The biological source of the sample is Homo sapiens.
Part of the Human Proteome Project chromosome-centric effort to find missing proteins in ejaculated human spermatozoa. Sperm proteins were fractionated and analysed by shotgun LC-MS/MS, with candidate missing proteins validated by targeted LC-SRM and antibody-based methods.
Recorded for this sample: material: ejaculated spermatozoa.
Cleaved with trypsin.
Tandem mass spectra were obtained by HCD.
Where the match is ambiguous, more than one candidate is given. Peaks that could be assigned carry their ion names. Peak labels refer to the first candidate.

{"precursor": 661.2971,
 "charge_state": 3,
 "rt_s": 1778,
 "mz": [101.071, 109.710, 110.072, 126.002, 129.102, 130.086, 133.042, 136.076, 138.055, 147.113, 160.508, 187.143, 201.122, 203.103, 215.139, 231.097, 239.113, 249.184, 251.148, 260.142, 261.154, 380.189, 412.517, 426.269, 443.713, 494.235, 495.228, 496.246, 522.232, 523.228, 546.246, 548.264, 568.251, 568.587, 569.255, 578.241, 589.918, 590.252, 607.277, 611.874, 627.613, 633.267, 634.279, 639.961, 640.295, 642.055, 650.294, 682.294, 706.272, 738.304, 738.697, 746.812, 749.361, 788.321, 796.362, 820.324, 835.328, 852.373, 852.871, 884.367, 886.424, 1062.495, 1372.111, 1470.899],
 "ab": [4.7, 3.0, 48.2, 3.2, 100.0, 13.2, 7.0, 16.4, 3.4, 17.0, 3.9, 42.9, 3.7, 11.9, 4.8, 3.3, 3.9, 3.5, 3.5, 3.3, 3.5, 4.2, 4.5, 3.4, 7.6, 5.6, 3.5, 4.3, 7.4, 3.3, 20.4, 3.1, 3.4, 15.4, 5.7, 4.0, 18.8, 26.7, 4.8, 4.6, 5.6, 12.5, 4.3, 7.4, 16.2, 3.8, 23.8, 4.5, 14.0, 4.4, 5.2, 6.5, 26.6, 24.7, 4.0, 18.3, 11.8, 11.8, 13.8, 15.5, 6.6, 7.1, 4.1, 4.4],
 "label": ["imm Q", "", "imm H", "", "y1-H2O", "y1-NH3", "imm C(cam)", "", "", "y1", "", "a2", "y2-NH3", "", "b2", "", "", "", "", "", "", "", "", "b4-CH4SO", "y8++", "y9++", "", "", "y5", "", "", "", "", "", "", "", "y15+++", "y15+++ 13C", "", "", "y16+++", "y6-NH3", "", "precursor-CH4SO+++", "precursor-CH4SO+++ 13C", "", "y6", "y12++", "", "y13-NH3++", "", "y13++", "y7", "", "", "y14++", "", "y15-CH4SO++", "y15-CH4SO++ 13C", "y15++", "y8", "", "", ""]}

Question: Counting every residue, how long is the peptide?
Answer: 17 residues.

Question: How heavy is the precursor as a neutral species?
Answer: From (m/z − 1.00728) × 3 we get 1980.869 Da.

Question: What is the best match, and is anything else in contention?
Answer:
1. TLKM[+15.9949]EC[+57.0215]SETHVQGSC[+57.0215]AK (confidence 0.99)